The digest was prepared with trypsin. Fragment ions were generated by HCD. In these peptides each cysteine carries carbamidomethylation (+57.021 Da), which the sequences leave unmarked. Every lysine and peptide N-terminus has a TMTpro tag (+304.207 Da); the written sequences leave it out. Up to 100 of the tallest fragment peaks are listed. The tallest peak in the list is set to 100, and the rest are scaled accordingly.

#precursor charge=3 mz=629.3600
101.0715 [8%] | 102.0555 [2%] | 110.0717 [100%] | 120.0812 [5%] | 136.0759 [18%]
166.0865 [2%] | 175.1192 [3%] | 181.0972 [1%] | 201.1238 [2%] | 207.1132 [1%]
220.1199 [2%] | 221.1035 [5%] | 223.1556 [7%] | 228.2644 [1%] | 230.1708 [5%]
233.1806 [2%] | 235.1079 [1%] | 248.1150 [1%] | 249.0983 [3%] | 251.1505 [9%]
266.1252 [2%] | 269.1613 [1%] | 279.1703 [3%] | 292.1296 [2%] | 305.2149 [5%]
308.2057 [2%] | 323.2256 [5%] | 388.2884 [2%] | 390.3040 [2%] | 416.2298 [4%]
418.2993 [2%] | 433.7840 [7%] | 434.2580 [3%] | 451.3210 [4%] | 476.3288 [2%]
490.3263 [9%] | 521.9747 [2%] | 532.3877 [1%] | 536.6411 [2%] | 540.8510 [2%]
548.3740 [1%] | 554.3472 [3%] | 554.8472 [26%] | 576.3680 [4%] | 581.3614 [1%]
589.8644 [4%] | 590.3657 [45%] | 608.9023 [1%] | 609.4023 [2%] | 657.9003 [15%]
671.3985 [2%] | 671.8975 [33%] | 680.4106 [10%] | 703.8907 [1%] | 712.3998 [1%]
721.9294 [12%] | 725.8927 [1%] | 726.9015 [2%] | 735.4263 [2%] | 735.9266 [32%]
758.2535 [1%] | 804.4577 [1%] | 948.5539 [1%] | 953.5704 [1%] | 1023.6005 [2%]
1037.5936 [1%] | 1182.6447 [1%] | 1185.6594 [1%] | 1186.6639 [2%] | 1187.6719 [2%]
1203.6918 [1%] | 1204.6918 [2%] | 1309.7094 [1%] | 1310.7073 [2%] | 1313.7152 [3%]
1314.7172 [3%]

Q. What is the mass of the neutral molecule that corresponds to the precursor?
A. 1885.058 Da, where the mass equals 3 times (m/z − 1.00728).

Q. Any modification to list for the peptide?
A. No, nothing to report.

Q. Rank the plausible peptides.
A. EKLEAYQHLF (99%)

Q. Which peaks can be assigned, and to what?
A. immonium Q = 101.0715, immonium E = 102.0555, immonium H = 110.0717, immonium F = 120.0812, immonium Y = 136.0759, y1 = 166.0865, int. AY-CO = 207.1132, int. HL-CO = 223.1556, int. AY = 235.1079, int. HL = 251.1505, int. QH = 266.1252, y2 = 279.1703, int. YQ = 292.1296, tag ion = 305.2149, y3 = 416.2298, b2^2 = 433.7840, b1 = 434.2580, b3^2 = 490.3263, b4^2 = 554.8472, b5-H2O^2 = 581.3614, b5^2 = 590.3657, b6^2 = 671.8975, b7^2 = 735.9266, b8^2 = 804.4577

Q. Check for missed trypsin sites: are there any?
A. Total missed: 1 (after K2).

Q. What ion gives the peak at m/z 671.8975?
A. m/z 671.8975 is b6^2: the first 6 residues (EKLEAY), charge 2+.